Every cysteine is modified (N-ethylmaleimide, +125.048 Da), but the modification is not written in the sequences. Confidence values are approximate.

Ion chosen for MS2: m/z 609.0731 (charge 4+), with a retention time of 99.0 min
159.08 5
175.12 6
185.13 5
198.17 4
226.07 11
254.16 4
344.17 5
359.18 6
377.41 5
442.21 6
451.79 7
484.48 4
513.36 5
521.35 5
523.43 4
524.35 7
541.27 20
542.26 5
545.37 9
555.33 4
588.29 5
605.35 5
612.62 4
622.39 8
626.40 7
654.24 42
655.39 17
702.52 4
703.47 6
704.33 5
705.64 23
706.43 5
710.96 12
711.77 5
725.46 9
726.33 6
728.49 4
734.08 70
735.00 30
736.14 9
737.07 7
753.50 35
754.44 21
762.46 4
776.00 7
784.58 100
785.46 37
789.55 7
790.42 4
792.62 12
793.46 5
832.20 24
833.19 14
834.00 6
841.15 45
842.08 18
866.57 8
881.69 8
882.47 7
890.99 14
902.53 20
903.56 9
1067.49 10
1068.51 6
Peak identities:
m/z 159.08: imm(W)
m/z 175.12: y1
m/z 442.21: b4
m/z 521.35: y4
m/z 524.35: b5-NH3
m/z 541.27: b5
m/z 542.26: b5 M+1
m/z 622.39: y5
m/z 654.24: b6
m/z 655.39: b6 M+1
m/z 705.64: y12++
m/z 734.08: y13++
m/z 753.50: b7
m/z 754.44: b7 M+1
m/z 784.58: y14++
m/z 841.15: y15++
m/z 866.57: b8
m/z 1067.49: y10
m/z 1068.51: y10 M+1
Peptide: (+42.01)-KGDVVIVLTGWRPGSGFTNTMR (35%)

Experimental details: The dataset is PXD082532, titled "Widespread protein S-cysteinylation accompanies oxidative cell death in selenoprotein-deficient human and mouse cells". The study's record names Homo sapiens and Mus musculus. The sample: extract: in-gel tryptic digest. Digested with trypsin. Data were collected with HCD fragmentation on Orbitrap Fusion Lumos. Fragment tolerance: 0.5 m/z.